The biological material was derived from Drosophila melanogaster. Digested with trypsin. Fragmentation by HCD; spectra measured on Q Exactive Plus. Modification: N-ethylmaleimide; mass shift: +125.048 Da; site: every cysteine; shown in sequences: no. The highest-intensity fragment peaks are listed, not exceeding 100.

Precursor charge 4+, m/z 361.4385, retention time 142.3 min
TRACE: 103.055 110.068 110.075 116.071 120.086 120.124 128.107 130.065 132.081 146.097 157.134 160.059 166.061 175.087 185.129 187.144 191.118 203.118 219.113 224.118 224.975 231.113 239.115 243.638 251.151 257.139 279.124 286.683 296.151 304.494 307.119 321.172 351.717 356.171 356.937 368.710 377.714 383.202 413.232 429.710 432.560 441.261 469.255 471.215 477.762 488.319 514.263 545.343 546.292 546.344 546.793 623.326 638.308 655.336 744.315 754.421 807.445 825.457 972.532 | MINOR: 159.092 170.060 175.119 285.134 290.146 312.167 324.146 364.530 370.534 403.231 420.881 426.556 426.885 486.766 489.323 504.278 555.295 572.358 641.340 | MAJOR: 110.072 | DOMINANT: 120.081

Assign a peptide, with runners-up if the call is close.
1) FWHFALHTLDR | very high, 99%

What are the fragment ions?
175.119 (y1), 290.146 (y2), 403.231 (y3), 504.278 (y4), 641.340 (y5), 321.172 (y5²⁺), 754.421 (y6), 377.714 (y6²⁺), 825.457 (y7), 413.232 (y7²⁺), 972.532 (y8), 486.766 (y8²⁺), 555.295 (y9²⁺), 370.534 (y9³⁺), 432.560 (y10³⁺), 471.215 (b3), 243.638 (y4-H2O²⁺), 623.326 (y5-H2O), 312.167 (y5-H2O²⁺), 368.710 (y6-H2O²⁺), 807.445 (y7-H2O), 477.762 (y8-H2O²⁺), 546.292 (y9-H2O²⁺), 356.937 (parent-H2O⁴⁺), 157.134 (int. AL-CO), 185.129 (int. AL), 191.118 (int. FA-CO), 219.113 (int. FA), 239.115 (int. HT), 251.151 (int. LH), 257.139 (int. HF-CO), 285.134 (int. HF), 296.151 (int. WH-CO), 324.146 (int. WH), 356.171 (int. HFA), 469.255 (int. HFAL), 110.072 (Imm-H), 120.081 (Imm-F), 159.092 (Imm-W), 546.793 (y9-H2O²⁺ 13C)

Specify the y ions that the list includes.
y1, y2, y3, y4, y5, y6, y7, y8, y9 and y10.

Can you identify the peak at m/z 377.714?
Ion: y6²⁺. m/z: 377.714. Corresponds to the last 6 residues (LHTLDR), charge 2+.

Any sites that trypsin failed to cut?
None present.

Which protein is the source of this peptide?
E3 SUMO-protein ligase RanBP2 (Nup358, A0A0B4K7J2), residues 242 to 252.